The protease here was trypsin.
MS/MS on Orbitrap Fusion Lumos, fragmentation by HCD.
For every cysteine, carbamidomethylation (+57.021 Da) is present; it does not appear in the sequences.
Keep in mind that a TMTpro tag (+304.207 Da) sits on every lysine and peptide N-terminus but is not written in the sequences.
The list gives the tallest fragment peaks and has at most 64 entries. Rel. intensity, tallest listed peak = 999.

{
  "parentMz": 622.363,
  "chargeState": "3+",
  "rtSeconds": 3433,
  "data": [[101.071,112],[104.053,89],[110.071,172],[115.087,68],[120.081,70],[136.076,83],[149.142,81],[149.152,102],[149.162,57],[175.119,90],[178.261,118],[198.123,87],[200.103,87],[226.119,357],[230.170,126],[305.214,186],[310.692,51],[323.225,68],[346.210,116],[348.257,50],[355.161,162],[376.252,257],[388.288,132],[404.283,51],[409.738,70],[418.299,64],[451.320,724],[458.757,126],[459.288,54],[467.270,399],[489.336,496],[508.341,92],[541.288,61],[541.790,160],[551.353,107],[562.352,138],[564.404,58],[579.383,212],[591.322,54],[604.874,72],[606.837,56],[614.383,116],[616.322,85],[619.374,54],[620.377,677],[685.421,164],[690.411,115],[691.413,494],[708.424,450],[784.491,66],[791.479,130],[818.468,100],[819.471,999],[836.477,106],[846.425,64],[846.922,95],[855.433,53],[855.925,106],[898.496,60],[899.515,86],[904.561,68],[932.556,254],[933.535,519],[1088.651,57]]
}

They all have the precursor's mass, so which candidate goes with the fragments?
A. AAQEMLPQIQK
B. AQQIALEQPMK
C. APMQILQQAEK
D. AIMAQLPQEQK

AIMAQLPQEQK (D). In terms of matched b and y ions, the counts are 4 for A, 2 for B, 2 for C and 12 for D.

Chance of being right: 0.99
Marked peaks: 101.071 [imm. Q], 104.053 [imm. M], 198.123 [int. PQ-CO], 200.103 [int. AQ], 226.119 [int. PQ], 305.214 [tag ion], 348.257 [a1], 355.161 [int. PQE], 376.252 [b1], 409.738 [y4-H2O++], 451.320 [y1], 458.757 [y5-NH3++], 467.270 [y5++], 489.336 [b2], 562.352 [y2-NH3], 579.383 [y2], 620.377 [b3], 690.411 [y3-H2O], 691.413 [b4], 708.424 [y3], 791.479 [a5], 818.468 [y4-H2O], 819.471 [b5], 836.477 [y4], 904.561 [a6], 932.556 [b6], 933.535 [y5]